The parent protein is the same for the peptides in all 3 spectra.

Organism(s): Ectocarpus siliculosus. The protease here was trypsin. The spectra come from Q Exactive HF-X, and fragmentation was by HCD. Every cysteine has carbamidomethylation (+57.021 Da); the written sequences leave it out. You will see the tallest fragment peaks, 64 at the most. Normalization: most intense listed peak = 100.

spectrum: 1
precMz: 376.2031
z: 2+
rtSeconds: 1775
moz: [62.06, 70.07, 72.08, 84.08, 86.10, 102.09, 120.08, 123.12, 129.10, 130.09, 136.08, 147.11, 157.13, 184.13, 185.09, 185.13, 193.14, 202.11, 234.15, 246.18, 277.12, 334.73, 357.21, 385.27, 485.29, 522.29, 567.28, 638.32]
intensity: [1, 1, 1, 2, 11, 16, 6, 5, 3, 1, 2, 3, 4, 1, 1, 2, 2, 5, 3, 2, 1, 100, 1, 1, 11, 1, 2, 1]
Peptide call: LAGFESK, probability 0.99
Assigned peaks: Imm-L/I 86.10, Imm-F 120.08, a2 157.13, y1-H2O 129.10, y1 147.11, y2 234.15, Imm-K-NH3 84.08, y5 567.28, b2 185.13, y1-NH3 130.09, y6 638.32

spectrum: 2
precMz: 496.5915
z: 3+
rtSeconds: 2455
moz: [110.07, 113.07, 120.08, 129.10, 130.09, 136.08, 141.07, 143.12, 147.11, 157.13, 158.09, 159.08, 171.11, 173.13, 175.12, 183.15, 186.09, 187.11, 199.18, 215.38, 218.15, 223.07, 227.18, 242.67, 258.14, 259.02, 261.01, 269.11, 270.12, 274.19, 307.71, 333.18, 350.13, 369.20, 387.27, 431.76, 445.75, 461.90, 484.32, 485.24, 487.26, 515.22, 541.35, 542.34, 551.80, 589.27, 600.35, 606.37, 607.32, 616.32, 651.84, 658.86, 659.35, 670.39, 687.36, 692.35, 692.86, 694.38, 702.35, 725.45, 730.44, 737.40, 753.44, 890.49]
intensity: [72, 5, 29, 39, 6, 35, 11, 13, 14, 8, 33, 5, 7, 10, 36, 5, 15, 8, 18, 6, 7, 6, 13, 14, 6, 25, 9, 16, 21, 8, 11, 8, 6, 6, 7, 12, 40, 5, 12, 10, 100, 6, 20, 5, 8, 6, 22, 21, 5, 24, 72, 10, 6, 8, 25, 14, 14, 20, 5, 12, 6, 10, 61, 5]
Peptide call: NAAERFEEGPIVR, probability 0.99
Assigned peaks: y11(2+) 651.84, y1 175.12, a2 158.09, Imm-F 120.08, y12(2+) 687.36, y10(2+) 616.32, y5 541.35, b2 186.09, y4(2+) 242.67, y4 484.32, y6 670.39, y2 274.19, y9(2+) 551.80, y3 387.27, y10-H2O(2+) 607.32
Likely also present: RPIAPAFHIPSQR, 3+, precursor 497.28. Ions: y4 487.26, y5 600.35, b6 606.37, b7 753.44

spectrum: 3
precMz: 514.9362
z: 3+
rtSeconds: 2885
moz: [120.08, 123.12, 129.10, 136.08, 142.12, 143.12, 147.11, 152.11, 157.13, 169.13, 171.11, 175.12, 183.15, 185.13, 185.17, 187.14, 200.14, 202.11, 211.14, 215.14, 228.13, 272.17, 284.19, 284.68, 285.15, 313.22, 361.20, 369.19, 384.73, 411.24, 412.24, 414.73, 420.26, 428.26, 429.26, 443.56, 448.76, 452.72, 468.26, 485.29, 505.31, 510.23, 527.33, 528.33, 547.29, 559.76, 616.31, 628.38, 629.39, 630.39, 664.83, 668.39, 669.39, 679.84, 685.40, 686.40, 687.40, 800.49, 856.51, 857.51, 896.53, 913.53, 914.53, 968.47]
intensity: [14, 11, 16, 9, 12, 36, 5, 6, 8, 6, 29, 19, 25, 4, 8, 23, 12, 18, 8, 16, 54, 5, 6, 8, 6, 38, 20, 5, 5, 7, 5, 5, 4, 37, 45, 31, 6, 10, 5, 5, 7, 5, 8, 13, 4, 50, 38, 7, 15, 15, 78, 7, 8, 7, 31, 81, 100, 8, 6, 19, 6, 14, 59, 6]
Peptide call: LTPIVDREEEWR, probability 0.99
Assigned peaks: y10(2+) 664.83, y8(2+) 559.76, y9(2+) 616.31, y10(3+) 443.56, a2 187.14, y2 361.20, y1 175.12, b2 215.14, y6(2+) 452.72, y7(2+) 510.23

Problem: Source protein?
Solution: Uncharacterized protein (Esi_0000_0239, D8LB46).

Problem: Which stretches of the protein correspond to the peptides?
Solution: LAGFESK (141-147), LTPIVDREEEWR (148-159), NAAERFEEGPIVR (162-174).

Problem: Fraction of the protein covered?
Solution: Coverage by residue: 32 of 209 (15%).